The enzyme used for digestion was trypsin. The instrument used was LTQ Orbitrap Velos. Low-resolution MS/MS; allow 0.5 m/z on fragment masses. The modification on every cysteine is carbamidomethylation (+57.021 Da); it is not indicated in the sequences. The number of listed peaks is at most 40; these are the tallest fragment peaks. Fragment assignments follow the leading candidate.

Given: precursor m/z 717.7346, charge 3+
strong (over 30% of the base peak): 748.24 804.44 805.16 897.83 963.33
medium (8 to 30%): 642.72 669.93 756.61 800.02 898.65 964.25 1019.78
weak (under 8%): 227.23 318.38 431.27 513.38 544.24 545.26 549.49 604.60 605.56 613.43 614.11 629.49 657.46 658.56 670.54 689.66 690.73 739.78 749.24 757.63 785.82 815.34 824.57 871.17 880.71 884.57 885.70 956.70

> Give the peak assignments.
b2 at 227.23 | y4 at 513.38 | b4 at 544.24 | y9 2+ at 549.49 | y10 2+ at 613.43 | a5 at 629.49 | y16 3+ at 642.72 | b5 at 657.46 | b5 13C at 658.56 | y11 2+ at 669.93 | y13 2+ at 748.24 | b6 at 756.61 | b6 13C at 757.63 | y14 2+ at 804.44 | y7 at 884.57 | y7 13C at 885.70 | y15 2+ at 897.83 | y16 2+ at 963.33 | y17 2+ at 1019.78

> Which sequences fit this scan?
ILMWLVGLQNVFSHQLPR (99%)